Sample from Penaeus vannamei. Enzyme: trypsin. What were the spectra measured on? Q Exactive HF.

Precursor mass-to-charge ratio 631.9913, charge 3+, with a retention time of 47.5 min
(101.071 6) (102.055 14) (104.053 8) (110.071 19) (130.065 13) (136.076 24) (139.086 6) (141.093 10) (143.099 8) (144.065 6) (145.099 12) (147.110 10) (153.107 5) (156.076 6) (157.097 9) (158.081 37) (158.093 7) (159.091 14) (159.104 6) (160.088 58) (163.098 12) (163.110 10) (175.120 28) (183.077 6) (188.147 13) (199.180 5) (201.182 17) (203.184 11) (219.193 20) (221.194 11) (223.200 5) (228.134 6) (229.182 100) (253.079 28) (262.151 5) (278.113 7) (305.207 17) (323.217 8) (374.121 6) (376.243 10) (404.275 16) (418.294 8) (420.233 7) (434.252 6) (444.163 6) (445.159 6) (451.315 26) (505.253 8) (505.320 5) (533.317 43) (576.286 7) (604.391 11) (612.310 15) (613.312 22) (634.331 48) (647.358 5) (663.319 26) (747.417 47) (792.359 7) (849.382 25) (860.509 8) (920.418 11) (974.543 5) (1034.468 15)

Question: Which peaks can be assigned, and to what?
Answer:
ion	m/z
y1	175.120
y2	262.151
y4	505.253
y5	576.286
y6	663.319
y7	792.359
y8	849.382
y9	920.418
y10	1034.468
b1	376.243
b3	634.331
b4	747.417
b5	860.509
b6	974.543
y1-NH3	158.093
immonium E	102.055
immonium W	159.091

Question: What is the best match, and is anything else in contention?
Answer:
1) [iTRAQ8plex]-AEELINAGESAGWSR - 99%

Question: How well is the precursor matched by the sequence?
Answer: The calculated m/z is 631.9918, so the error is -0.8 ppm.

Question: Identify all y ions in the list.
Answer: y1, y2, y4, y5, y6, y7, y8, y9 and y10.